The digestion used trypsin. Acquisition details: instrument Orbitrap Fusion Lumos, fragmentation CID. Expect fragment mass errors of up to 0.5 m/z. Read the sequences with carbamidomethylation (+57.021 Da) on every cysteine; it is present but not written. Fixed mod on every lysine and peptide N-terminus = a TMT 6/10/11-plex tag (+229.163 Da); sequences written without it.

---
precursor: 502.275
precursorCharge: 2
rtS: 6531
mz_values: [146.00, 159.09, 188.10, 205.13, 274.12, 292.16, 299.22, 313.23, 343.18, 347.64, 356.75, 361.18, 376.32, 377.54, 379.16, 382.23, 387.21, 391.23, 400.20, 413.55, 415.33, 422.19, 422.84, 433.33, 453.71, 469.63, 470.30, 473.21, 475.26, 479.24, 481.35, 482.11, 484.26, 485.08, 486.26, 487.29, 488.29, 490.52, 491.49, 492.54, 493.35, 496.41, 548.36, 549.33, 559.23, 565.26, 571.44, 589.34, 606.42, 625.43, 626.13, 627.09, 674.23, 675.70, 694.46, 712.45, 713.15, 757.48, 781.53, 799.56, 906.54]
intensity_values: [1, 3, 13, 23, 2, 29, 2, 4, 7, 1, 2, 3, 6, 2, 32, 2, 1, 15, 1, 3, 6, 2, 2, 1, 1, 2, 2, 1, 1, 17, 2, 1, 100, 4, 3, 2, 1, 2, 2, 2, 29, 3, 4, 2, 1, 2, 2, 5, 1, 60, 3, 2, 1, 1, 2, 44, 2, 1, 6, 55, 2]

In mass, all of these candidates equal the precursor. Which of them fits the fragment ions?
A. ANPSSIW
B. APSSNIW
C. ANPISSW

The answer is C. Matched fragment ions of the b and y series: 5 for A, 4 for B and 9 for C.

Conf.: very strong
Fragment matches:
205.13,y1 +W
292.16,y2 +S
379.16,y3 +S
589.34,y5 +PI
415.33,b2 +AN
625.43,b4 +PI
712.45,b5 +S
799.56,b6 +S
188.10,y1-NH3
361.18,y3-H2O
694.46,b5-H2O
781.53,b6-H2O
484.26,a3
493.35,parent-H2O²⁺
159.09,imm. W